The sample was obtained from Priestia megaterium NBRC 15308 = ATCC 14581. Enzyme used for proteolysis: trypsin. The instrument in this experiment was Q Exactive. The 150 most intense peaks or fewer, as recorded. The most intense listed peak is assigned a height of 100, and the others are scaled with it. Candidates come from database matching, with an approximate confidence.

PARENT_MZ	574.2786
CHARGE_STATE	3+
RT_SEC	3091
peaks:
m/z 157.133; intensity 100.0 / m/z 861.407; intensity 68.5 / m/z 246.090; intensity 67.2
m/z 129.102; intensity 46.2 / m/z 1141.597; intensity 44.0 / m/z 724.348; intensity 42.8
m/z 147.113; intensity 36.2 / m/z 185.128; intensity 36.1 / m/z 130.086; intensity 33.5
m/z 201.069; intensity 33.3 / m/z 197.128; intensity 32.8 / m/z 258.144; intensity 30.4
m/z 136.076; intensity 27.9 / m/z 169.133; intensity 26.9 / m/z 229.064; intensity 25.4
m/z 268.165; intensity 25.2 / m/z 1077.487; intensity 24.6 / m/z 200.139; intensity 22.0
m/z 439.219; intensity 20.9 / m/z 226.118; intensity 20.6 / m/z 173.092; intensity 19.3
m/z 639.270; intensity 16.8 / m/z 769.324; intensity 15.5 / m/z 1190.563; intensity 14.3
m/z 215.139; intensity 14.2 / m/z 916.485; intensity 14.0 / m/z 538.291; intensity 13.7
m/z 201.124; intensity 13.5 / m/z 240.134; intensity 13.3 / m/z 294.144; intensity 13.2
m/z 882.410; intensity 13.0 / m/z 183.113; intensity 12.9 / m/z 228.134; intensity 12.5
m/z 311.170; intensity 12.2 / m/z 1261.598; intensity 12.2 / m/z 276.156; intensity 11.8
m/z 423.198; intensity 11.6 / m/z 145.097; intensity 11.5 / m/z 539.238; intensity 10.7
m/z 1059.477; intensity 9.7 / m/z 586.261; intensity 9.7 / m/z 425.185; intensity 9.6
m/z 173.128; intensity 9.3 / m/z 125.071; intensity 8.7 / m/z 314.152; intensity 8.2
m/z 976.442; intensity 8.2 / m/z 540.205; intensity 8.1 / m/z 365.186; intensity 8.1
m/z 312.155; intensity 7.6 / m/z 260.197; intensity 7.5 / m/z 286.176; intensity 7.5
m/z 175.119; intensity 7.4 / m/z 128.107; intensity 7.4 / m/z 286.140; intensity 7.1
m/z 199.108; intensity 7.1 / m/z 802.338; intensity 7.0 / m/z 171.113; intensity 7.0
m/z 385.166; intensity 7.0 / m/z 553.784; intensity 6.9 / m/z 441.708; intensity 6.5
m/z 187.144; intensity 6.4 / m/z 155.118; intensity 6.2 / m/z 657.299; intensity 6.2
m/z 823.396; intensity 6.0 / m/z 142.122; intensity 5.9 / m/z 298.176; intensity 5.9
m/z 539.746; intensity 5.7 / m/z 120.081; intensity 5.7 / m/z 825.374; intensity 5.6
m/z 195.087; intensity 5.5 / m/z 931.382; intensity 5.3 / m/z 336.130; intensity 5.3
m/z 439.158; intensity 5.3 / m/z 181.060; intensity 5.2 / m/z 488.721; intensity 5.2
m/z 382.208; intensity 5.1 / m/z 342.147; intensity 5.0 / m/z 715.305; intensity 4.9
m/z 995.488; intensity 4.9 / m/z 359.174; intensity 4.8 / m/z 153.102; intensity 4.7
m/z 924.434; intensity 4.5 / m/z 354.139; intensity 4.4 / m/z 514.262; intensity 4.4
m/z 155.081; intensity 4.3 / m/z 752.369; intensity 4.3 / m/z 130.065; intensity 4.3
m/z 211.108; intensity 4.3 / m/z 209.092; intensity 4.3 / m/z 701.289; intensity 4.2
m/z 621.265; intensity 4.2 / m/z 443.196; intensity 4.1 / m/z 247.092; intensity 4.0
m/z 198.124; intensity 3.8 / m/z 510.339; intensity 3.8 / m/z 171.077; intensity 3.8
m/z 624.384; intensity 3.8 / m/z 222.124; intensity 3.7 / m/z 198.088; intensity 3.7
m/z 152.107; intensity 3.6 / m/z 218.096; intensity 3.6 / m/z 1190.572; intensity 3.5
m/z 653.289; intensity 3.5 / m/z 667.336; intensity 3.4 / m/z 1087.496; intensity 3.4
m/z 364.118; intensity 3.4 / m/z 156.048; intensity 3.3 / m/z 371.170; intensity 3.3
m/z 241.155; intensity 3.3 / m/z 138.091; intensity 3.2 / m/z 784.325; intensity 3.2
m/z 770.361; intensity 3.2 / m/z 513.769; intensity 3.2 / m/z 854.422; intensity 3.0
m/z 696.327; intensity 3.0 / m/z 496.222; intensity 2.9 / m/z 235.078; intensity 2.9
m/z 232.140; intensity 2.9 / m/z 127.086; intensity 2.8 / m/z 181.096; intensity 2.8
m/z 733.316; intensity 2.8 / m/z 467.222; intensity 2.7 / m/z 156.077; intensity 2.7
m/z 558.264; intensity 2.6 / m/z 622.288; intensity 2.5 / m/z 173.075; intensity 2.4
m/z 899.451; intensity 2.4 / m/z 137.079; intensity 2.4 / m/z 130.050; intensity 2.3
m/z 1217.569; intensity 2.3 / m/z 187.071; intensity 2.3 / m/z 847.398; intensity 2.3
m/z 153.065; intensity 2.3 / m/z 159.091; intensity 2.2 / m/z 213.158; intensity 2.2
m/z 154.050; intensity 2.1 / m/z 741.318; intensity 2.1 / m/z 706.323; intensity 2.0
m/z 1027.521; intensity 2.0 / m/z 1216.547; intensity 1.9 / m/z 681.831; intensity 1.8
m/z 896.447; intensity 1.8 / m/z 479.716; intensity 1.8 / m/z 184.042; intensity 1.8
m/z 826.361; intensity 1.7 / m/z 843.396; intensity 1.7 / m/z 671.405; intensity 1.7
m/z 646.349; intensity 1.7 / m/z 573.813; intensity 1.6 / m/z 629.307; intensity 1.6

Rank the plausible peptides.
MNLTAITDHGEVYEK, very strong

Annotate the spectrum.
861.407: y7
246.090: b2
129.102: y1-H2O
724.348: y6
147.113: y1
130.086: y1-NH3
258.144: y2-H2O
136.076: immonium Y
229.064: b2-NH3
268.165: int(LTA-H2O)
1077.487: y9
439.219: y3
1190.563: y10
538.291: y4
1261.598: y11
276.156: y2
423.198: int(HGEV)
539.238: y9(2+)
1059.477: y9-H2O
976.442: y8
286.176: int(LTA)
286.140: int(GEV)
336.130: int(TDH-H2O)
439.158: int(DHGE)
488.721: y8(2+)
342.147: b3-NH3
359.174: b3
354.139: int(TDH)
211.108: y3-H2O(2+)
443.196: b4-NH3
247.092: b2 M+1
218.096: a2
667.336: y5
467.222: int(ITDH)
137.079: immonium Y M+1
681.831: y12(2+)
479.716: y8-H2O(2+)
843.396: b8-NH3
Likely co-fragmented peptide: AIVTPVPQYENHIIK (3+, m/z 574.66): b2 185.128, y2 260.197, y4 510.339, y5 624.384, y7 916.485, y9 1141.597